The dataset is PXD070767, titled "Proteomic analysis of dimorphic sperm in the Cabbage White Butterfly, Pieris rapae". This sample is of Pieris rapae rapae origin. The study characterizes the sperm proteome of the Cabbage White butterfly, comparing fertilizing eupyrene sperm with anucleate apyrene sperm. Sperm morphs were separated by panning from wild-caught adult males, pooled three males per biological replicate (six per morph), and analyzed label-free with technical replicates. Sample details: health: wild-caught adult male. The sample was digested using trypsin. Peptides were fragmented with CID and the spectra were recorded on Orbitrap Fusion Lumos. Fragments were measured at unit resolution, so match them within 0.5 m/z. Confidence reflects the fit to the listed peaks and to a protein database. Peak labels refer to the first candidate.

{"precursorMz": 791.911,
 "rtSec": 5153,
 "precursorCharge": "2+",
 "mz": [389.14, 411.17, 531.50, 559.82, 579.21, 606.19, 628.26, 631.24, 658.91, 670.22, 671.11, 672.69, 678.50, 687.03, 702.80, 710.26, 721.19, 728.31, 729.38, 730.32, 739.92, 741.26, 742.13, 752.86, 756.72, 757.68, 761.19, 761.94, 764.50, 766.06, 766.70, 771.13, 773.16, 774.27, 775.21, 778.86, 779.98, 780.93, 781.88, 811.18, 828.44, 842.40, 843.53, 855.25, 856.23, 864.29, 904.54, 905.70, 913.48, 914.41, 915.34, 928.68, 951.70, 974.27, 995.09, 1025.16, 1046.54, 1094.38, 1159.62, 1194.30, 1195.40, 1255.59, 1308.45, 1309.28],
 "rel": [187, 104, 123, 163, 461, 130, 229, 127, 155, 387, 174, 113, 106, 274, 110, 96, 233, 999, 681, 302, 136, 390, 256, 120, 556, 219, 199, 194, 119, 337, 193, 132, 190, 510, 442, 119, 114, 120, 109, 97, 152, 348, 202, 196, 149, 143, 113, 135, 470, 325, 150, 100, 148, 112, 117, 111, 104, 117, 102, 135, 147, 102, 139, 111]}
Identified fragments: 389.14 y3 | 631.24 y5 | 728.31 y6 | 842.40 y7 | 913.48 y8 | 411.17 b4 | 670.22 b6 | 741.26 b7 | 855.25 b8 | 671.11 b6 13C | 843.53 y7 13C | 914.41 y8 13C
Leading candidate: [Gln->pyro-Glu]-QVLSC[Carbamidomethyl]VANPEIIEK
Confidence: secure
Formula: C69H115N17O23S | Bond coverage: 6 of 13 | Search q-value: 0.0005 | From protein: alanine transaminase (PIBRA_LOCUS9335, A0A9P0TQG0) | Location: 62-75 | Stretches of unproven order: Q1-S4, C5-V6, E10-I11, I12-K14